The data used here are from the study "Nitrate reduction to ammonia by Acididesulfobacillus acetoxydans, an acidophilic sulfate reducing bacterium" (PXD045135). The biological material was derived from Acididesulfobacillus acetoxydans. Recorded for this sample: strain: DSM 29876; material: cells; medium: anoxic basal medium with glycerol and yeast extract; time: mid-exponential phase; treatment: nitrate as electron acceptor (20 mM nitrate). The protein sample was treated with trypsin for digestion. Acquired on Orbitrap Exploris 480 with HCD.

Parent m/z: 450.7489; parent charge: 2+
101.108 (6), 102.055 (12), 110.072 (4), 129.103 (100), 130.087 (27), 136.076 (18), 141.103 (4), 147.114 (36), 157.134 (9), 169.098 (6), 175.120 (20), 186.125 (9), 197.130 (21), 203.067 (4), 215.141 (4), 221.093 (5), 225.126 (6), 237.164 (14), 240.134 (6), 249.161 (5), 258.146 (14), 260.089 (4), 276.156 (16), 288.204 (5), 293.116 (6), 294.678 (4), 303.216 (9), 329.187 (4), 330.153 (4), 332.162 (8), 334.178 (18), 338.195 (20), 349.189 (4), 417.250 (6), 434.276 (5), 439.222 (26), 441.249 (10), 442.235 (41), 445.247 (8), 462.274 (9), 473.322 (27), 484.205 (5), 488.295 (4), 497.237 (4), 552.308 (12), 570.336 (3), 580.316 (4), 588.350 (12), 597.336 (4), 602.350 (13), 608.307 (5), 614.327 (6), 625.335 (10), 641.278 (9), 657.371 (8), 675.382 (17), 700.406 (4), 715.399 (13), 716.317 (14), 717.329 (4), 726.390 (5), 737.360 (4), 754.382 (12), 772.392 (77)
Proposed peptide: KGYIYEK (confidence 0.99)
PTMs: none
Mass error: +8.9 ppm
Matched intensity: 61%
Species: Acididesulfobacillus acetoxydans
Neutral mass: 899.483 Da
Peak identities:
y(1)	147.114
y(2)	276.156
y(3)	439.222
y(4)	552.308
y(6)	772.392
b(2)	186.125
b(3)	349.189
b(4)	462.274
b(5)	625.335
b(6)	754.382
y(1)-H2O	129.103
y(1)-NH3	130.087
y(2)-H2O	258.146
b(2)-NH3	169.098
b(3)-NH3	332.162
b(4)-NH3	445.247
b(5)-NH3	608.307
b(6)-NH3	737.360
a(1)	101.108
a(4)	434.276
a(6)	726.390
precursor-NH3^2+	442.235
GY internal	221.093
YE internal	293.116
GYI internal	334.178
E immonium	102.055
Y immonium	136.076